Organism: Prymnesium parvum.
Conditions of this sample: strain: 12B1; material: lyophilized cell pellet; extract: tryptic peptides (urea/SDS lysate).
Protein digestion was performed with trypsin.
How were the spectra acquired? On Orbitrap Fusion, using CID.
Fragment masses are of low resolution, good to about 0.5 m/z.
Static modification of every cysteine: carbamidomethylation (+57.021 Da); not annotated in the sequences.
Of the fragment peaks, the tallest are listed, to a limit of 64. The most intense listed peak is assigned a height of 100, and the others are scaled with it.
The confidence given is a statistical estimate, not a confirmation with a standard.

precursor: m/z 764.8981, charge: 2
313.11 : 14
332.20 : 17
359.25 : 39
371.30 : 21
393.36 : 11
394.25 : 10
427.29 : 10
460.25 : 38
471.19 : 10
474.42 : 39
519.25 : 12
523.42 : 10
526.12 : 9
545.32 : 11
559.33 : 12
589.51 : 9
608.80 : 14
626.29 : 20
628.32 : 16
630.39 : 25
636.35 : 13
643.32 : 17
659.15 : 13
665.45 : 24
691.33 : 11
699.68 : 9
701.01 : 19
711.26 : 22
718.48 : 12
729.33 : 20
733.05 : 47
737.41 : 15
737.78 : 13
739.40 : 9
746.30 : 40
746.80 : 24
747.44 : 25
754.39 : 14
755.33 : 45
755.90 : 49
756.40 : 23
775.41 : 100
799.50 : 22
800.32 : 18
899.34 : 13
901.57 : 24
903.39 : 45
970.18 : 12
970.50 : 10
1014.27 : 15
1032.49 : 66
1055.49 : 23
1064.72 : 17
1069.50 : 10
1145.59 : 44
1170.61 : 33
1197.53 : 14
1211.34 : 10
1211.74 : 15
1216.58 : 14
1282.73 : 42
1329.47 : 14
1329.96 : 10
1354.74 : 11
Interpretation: AQLALEKGEDDLAR
Estimated probability: 99%
Mods: none | Formula: C64H109N19O24 | Calculated mass: 1527.7893 Da | Matched intensity: 41% | Bond coverage: 10 of 13 | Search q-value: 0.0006 | From protein: PspA/IM30 family protein (AB1Y20_021106, A0AB34JJG1) | Position in protein: 115-128 | Neutral mass: 1527.782 Da
Ion assignments: b3+ at 313.11; y3+ at 359.25; y4+ at 474.42; y11++ at 608.80; b6+ at 626.29; y12++ at 665.45; y6+ at 718.48; b7-NH3+ at 737.41; b7+ at 754.39; precursor-H2O++ at 755.90; y7+ at 775.41; y8+ at 903.39; y9+ at 1032.49; b10+ at 1055.49; y10+ at 1145.59; b11+ at 1170.61; y11+ at 1216.58; b13+ at 1354.74